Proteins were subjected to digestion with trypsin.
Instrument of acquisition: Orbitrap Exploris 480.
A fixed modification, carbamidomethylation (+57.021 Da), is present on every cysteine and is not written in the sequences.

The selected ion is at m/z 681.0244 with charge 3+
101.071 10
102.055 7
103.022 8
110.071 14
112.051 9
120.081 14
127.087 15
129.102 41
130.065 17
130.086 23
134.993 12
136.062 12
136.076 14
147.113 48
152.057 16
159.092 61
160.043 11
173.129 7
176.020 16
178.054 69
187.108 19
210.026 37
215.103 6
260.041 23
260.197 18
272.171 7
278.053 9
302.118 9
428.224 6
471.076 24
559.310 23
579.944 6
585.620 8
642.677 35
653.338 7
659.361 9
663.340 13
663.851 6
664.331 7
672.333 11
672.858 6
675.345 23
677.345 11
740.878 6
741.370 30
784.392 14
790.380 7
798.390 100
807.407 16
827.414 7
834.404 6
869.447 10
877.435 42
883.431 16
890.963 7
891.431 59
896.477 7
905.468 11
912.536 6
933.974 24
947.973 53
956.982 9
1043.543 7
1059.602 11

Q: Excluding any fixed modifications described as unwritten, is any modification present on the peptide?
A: Modifications to report: none.

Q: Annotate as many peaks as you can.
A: 101.071 (imm Q), 102.055 (imm E), 120.081 (imm F), 129.102 (y1-18), 130.086 (y1-17), 147.113 (y1), 159.092 (imm W), 187.108 (a2), 215.103 (b2), 260.197 (y2), 428.224 (b4), 642.677 (y16^3), 653.338 (b6), 675.345 (precursor-17^3), 677.345 (b12^2), 741.370 (b13^2), 790.380 (b8-17), 798.390 (b14^2), 807.407 (b8), 891.431 (b15^2), 905.468 (y15-17^2), 947.973 (b16^2)

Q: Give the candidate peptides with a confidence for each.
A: DVGRPQPGRENFQNWLK, very high